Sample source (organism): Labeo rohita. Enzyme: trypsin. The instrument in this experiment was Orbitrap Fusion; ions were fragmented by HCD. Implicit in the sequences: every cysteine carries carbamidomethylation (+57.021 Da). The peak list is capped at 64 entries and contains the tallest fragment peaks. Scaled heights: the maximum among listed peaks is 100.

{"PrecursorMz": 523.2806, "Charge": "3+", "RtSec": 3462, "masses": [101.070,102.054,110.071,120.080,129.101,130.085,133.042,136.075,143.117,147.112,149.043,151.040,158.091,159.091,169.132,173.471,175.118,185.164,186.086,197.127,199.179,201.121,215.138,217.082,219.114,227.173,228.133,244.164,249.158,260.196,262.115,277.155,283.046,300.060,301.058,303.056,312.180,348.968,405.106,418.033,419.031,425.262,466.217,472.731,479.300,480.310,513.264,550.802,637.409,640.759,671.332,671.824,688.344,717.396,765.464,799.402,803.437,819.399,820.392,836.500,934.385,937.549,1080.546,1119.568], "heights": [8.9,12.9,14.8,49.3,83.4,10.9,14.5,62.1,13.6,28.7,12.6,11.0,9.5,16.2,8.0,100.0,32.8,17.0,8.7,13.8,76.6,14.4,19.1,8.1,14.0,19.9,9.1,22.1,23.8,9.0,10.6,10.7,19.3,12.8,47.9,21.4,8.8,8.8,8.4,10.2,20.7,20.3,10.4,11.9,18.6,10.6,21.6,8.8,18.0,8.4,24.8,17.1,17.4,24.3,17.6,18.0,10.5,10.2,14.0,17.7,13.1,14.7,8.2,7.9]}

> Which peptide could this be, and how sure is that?
LIDECTAQIVLHR
Match probability: 99%
Runners-up: -

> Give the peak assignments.
a2	199.179
y1	175.118
y11 2+	671.332
y3	425.262
b2	227.173
y5	637.409
y7	836.500
y6	765.464
b12-H2O 2+	688.344
imm(H)	110.071
y8	937.549
imm(C(cam))	133.042
imm(E)	102.054
y1-NH3	158.091
imm(Q)	101.070
y2	312.180
int(DEC)	405.106
y9-NH3	1080.546

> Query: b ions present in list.
b2.

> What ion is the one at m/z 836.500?
m/z 836.500 is labelled y7, which refers to the last 7 residues (AQIVLHR), charge 1+.